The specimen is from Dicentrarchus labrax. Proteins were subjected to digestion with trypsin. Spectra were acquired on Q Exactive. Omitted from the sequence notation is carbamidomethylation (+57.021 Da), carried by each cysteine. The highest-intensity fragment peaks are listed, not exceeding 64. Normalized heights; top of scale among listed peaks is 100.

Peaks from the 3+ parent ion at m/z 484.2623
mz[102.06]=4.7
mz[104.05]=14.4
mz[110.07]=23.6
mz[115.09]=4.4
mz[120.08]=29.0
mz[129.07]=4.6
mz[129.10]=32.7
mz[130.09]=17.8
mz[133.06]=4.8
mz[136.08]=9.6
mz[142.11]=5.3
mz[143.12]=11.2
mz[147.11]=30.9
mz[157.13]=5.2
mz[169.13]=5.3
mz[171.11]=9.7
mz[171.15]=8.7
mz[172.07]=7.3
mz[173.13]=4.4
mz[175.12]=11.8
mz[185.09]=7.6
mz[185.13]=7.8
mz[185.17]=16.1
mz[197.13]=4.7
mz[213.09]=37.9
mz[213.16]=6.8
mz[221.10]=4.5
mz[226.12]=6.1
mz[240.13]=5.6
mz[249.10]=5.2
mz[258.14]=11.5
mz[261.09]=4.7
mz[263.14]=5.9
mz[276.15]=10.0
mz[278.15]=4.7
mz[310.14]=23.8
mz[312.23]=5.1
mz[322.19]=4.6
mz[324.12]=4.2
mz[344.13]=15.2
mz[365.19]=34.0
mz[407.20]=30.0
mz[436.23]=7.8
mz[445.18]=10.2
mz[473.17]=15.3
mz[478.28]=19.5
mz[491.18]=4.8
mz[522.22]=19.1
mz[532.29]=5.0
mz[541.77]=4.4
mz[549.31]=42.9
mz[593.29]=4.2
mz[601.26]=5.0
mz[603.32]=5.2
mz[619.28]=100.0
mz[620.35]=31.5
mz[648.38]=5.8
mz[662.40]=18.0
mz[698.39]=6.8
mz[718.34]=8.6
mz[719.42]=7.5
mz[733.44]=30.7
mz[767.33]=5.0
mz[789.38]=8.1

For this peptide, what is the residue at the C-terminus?
The residue is lysine (K).

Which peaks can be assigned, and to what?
{"y5": 619.28, "b5": 549.31, "internal-PD": 213.09, "b3": 365.19, "y1-H2O": 129.10, "y1": 147.11, "b7": 733.44, "y3": 407.20, "y5 2+": 310.14, "imm. H": 110.07, "b4": 478.28, "y4": 522.22, "b6": 662.40, "y1-NH3": 130.09, "internal-PDME": 473.17, "internal-PDM": 344.13, "imm. M": 104.05, "y2-H2O": 258.14, "internal-AV-CO": 143.12, "y2": 276.15, "internal-AV": 171.11, "y6": 718.34, "y7": 789.38, "internal-IA": 185.13, "internal-NHIA": 436.23, "internal-PD-CO": 185.09, "internal-VP-CO": 169.13, "y11-H2O 2+": 603.32, "internal-IA-CO": 157.13, "b5-NH3": 532.29, "y5-H2O": 601.26, "imm. E": 102.06, "internal-VP": 197.13, "internal-ME": 261.09, "internal-HIA": 322.19}

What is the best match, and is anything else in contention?
LNHIAIAVPDMEK
Match confidence: 0.99
Could also be: nothing close